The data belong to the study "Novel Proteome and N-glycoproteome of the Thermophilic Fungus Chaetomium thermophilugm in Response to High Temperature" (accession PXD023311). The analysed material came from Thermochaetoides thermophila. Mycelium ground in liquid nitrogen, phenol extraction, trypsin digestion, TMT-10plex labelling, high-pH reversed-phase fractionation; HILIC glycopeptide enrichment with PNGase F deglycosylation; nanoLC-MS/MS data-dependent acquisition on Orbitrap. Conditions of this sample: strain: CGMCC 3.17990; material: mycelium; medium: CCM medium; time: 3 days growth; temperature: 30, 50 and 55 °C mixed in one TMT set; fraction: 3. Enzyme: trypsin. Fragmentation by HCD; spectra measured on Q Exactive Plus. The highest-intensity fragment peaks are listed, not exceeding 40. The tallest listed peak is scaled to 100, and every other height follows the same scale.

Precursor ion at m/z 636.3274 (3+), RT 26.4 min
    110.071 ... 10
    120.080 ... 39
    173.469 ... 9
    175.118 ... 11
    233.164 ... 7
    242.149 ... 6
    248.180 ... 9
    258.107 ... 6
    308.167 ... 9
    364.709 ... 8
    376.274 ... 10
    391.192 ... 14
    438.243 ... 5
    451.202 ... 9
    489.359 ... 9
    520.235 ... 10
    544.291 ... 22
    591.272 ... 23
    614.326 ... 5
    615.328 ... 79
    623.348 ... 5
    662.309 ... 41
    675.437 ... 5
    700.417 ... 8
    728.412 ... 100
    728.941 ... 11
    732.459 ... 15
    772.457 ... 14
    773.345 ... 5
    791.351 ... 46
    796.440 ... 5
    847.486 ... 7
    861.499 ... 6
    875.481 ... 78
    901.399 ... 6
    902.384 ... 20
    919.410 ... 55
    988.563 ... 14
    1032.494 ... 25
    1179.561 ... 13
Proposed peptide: (tmt)-DAQALFIQEAAESER (high, 99%)
PTMs: a TMT 6/10/11-plex tag on the N-terminus
Molecular formula: C79[13C]4H132N21[15N]O29
Calculated mass: 1905.9635 Da
Mass error: -1.6 ppm
Share of listed intensity explained: 82%
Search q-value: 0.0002
Protein: 37S ribosomal protein S35, mitochondrial (CTHT_0011390, G0S0V6)
Location: 276-290
Protein's organism: Chaetomium thermophilum
Observed mass: 1905.960 Da
Ion assignments: 120.080 (imm. F), 175.118 (y1), 242.149 (IQ internal), 258.107 (QE internal), 391.192 (y3), 451.202 (y8-H2O++), 520.235 (y4), 544.291 (b3), 591.272 (y5), 615.328 (b4), 662.309 (y6), 700.417 (a5), 728.412 (b5), 773.345 (y7-H2O), 791.351 (y7), 847.486 (a6), 875.481 (b6), 901.399 (y8-H2O), 902.384 (y8-NH3), 919.410 (y8), 988.563 (b7), 1032.494 (y9), 1179.561 (y10)